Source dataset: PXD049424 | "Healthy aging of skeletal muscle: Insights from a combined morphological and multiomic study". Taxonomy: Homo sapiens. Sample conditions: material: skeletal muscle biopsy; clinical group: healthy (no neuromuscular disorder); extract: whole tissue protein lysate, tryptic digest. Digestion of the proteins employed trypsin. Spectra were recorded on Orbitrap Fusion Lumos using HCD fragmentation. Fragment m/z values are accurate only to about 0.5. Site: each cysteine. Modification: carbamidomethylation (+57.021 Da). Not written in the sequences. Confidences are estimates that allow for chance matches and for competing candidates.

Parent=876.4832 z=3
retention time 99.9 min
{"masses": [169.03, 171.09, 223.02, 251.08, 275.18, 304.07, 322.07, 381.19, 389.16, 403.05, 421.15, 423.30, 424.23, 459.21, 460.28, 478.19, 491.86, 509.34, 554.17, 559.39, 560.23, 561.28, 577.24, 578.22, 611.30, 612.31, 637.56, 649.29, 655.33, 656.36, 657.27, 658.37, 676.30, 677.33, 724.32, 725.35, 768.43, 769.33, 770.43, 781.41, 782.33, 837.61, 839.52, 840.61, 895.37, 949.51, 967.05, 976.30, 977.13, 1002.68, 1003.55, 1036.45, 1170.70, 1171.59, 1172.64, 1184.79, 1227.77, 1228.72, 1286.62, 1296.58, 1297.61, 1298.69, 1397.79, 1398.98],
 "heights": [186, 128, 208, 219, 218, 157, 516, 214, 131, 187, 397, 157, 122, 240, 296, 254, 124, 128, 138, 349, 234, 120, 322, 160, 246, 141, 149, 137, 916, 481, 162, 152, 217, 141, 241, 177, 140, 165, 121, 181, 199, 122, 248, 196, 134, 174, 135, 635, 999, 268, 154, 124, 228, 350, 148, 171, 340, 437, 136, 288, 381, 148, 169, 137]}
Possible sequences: {"SYAVVGVPPDIMGIGPAYAIPVALQK picked at isotope +1": "good, 85%"}
Mods: none; Formula: C123H196N28O33S; Calculated mass: 2625.4240 Da; From protein: 3-ketoacyl-CoA thiolase, peroxisomal (ACAA1, P09110); Location: 306-331; Residues whose order the peaks leave open: S1-Y2, V5-G6, P8-M12, P16-A17, P21-V22, A23-L24, Q25-K26
Peak assignments: 655.33 is y6, 976.30 is y19++, 322.07 is b3, 656.36 is y6 M+1, 421.15 is b4, 1227.77 is y12, 577.24 is b6, 1002.68 is y9, 839.52 is y8, 459.21 is y4, 1170.70 is y11, 251.08 is b2, 275.18 is y2, 676.30 is b7, 223.02 is a2, 1397.79 is y14, 578.22 is b6 M+1, 304.07 is b3-H2O, 1003.55 is y9 M+1, 768.43 is y7, 1398.98 is y14 M+1, 1286.62 is b13, 967.05 is y19-H2O++